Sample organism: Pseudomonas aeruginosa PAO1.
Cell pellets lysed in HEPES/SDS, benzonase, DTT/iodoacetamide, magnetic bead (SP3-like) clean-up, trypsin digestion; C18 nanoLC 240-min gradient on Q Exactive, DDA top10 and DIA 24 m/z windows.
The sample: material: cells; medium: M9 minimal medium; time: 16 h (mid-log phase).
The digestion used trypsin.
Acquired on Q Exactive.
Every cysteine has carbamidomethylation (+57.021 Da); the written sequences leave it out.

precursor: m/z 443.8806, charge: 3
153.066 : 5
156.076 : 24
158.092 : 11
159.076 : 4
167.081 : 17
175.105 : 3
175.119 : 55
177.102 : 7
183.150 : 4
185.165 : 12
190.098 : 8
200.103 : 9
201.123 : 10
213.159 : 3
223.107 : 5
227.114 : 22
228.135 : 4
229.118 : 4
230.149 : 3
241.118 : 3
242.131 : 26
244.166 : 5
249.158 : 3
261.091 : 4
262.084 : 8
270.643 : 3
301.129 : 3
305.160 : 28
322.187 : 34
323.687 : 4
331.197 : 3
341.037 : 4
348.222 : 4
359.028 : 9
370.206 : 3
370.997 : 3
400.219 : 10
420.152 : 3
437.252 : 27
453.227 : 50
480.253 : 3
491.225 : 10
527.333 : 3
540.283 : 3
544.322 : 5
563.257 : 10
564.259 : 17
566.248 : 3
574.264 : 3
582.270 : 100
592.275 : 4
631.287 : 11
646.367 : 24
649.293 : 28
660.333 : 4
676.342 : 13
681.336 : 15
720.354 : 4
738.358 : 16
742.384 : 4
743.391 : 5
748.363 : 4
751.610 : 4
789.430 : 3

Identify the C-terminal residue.
That is arginine (R).

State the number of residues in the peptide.
The peptide has 11 residues.

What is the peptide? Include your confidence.
KTTCTGVEMFR, probability 99%

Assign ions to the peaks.
  582.27 y4
  175.12 y1
  453.23 y3
  322.19 y2
  305.16 y2-NH3
  649.29 b6
  227.11 y3++
  564.26 y4-H2O
  738.36 y6
  681.34 y5
  158.09 y1-NH3
  631.29 b6-H2O
  201.12 int VE-CO
  491.23 b4
  262.08 int TC
  748.36 b7
  720.35 y6-H2O
  261.09 int EM
  159.08 int TG
  229.12 int VE
  592.28 b5
  331.20 b3
  574.26 b5-H2O
  420.15 int TCTG
  230.15 b2